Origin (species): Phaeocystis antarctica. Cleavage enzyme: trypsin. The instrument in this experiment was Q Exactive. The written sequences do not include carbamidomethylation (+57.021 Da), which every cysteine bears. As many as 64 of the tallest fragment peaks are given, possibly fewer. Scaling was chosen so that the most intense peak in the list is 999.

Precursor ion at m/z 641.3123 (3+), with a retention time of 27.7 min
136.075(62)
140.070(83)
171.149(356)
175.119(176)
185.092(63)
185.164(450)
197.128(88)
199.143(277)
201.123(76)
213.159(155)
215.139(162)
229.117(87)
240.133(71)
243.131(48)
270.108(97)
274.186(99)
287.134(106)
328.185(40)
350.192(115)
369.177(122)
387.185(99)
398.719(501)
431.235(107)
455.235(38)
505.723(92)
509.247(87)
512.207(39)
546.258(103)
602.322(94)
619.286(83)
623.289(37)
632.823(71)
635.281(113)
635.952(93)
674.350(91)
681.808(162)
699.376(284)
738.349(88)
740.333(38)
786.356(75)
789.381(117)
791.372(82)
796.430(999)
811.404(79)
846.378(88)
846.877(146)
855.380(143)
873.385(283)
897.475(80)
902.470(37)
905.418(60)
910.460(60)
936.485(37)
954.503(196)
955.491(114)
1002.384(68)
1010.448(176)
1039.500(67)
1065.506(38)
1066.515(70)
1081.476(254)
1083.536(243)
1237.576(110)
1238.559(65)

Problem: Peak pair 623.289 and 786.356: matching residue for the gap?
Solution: The gap amounts to 163.067; the matching residue is tyrosine (Y) at residue mass 163.063.

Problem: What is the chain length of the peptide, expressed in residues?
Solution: Residues: 17.

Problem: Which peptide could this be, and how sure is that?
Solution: IVETNQGVAHSYNGNYR 0.99

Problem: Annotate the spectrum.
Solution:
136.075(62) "Y immonium"
140.070(83) "n/a"
171.149(356) "n/a"
175.119(176) "y1"
185.092(63) "n/a"
185.164(450) "a2"
197.128(88) "n/a"
199.143(277) "n/a"
201.123(76) "n/a"
213.159(155) "b2"
215.139(162) "n/a"
229.117(87) "n/a"
240.133(71) "n/a"
243.131(48) "n/a"
270.108(97) "n/a"
274.186(99) "n/a"
287.134(106) "n/a"
328.185(40) "n/a"
350.192(115) "n/a"
369.177(122) "n/a"
387.185(99) "n/a"
398.719(501) "n/a"
431.235(107) "n/a"
455.235(38) "n/a"
505.723(92) "y8(2+)"
509.247(87) "y4"
512.207(39) "n/a"
546.258(103) "n/a"
602.322(94) "n/a"
619.286(83) "y11(2+)"
623.289(37) "y5"
632.823(71) "n/a"
635.281(113) "n/a"
635.952(93) "n/a"
674.350(91) "n/a"
681.808(162) "n/a"
699.376(284) "n/a"
738.349(88) "n/a"
740.333(38) "y13(2+)"
786.356(75) "y6"
789.381(117) "n/a"
791.372(82) "n/a"
796.430(999) "n/a"
811.404(79) "n/a"
846.378(88) "y15-H2O(2+)"
846.877(146) "y15-NH3(2+)"
855.380(143) "y15(2+)"
873.385(283) "y7"
897.475(80) "n/a"
902.470(37) "n/a"
905.418(60) "n/a"
910.460(60) "n/a"
936.485(37) "n/a"
954.503(196) "n/a"
955.491(114) "n/a"
1002.384(68) "n/a"
1010.448(176) "y8"
1039.500(67) "n/a"
1065.506(38) "n/a"
1066.515(70) "n/a"
1081.476(254) "y9"
1083.536(243) "n/a"
1237.576(110) "y11"
1238.559(65) "n/a"

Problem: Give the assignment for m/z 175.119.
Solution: m/z 175.119: y1, the last residue (R), charge 1+.

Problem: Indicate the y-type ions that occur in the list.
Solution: y1, y4, y5, y6, y7, y8, y9, y11, y13 and y15.

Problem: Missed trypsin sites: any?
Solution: No site was missed.

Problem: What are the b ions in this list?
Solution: b2.